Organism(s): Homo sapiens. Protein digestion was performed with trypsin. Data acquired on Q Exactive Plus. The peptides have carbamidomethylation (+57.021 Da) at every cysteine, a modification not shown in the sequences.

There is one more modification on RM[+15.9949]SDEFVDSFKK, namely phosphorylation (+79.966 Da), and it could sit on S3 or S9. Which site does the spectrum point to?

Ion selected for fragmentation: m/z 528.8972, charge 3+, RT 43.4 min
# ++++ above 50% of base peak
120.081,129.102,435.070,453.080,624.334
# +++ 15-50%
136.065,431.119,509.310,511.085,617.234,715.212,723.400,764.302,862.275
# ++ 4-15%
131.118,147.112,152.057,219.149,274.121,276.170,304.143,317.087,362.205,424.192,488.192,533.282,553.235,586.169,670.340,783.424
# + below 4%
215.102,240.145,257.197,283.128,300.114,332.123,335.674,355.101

Take y5 at 624.334, b5 at 715.212 and y6 at 723.400: this evidence fits S3 and not S9. The modified residue is S3: RM[+15.9949]S[+79.9663]DEFVDSFKK.

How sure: confident
Peaks accounted for:
* 147.112 = y1
* 509.310 = y4
* 624.334 = y5
* 723.400 = y6
* 362.205 = y6²⁺
* 304.143 = b2
* 586.169 = b4
* 715.212 = b5
* 862.275 = b6
* 129.102 = y1-H2O
* 257.197 = y2-H2O
* 240.145 = b2-CH4SO
* 488.192 = b4-H3PO4
* 617.234 = b5-H3PO4
* 764.302 = b6-H3PO4
* 215.102 = internal-VD
* 276.170 = internal-FK
* 120.081 = imm(F)